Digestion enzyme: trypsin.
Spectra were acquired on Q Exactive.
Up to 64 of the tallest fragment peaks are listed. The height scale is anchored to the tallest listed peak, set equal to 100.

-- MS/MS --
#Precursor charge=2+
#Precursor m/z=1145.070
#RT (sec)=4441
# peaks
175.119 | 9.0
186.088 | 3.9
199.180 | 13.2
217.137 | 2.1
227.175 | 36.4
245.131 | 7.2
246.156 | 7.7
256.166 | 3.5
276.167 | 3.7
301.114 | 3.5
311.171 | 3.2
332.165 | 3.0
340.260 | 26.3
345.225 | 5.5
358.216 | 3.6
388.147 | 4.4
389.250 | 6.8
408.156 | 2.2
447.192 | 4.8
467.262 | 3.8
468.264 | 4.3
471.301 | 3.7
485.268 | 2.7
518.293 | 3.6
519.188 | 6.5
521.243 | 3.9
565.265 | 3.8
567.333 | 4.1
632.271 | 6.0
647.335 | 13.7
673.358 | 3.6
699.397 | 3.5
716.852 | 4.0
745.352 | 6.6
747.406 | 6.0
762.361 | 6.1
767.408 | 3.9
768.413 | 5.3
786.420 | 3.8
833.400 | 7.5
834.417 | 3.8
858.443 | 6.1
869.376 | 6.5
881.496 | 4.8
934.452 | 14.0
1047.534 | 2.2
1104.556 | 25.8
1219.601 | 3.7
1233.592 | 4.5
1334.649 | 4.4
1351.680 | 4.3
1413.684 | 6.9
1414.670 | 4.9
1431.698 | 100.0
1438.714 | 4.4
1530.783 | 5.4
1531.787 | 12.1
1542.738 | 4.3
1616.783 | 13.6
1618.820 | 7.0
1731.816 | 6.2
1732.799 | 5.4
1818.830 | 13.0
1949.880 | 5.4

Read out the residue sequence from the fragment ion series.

Taking the precursor at m/z 1145.070 with its charge of 2+, we get a neutral mass of 2288.125 Da.

We read the y series from the C-terminus, starting from water plus a proton (19.018):
y1 175.119: +156.101 = R
y2 276.167: +101.048 = T
y3 389.250: +113.083 = L/I
y4 518.293: +129.043 = E
y5 647.335: +129.042 = E
y6 762.361: +115.026 = D
y7 833.400: +71.039 = A
y8 934.452: +101.052 = T
y9 1047.534: +113.082 = L/I
y10 1104.556: +57.022 = G
y11 1233.592: +129.036 = E
y12 1334.649: +101.057 = T
y13 1431.698: +97.049 = P
y15 1616.783: +185.085 = possibly A + N, or G + Q
y16 1731.816: +115.033 = D
y17 1818.830: +87.014 = S
y18 1949.880: +131.050 = M
What remains between the final y ion and the whole peptide (MH+)? 339.25 = a gap, left open

b series from the N-terminal end, starting value H+ (1.007):
b2 227.175: +226.168 = tentatively L/I + L/I
b3 340.260: +113.085 = L/I
b4 471.301: +131.041 = M
b6 673.358: +202.057 = possibly D + S
b8 858.443: +185.085 = possibly A + N, or G + Q

Result: <226.168>LMSD<185.085>PTEGLTADEELTR, incomplete where a mass is shown. Each L may be isoleucine.

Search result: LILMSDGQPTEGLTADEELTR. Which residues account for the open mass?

LI accounts for the 226.168 gap (calc. 226.168).
GQ accounts for the 185.085 gap (calc. 185.080).
The peptide's calculated mass is 2288.121 Da.

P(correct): 99%
Ions assigned:
175.119	y1
186.088	GQ internal
199.180	a2
217.137	LM-CO internal
227.175	b2
245.131	LM internal
276.167	y2
301.114	DGQ internal
332.165	LMS internal
340.260	b3
358.216	ILM internal
388.147	SDGQ internal
389.250	y3
447.192	LMSD internal
471.301	b4
518.293	y4
647.335	y5
673.358	b6
762.361	y6
833.400	y7
858.443	b8
934.452	y8
1047.534	y9
1104.556	y10
1233.592	y11
1334.649	y12
1413.684	y13-H2O
1414.670	y13-NH3
1431.698	y13
1438.714	b14-H2O
1542.738	y14-NH3
1616.783	y15
1731.816	y16
1818.830	y17
1949.880	y18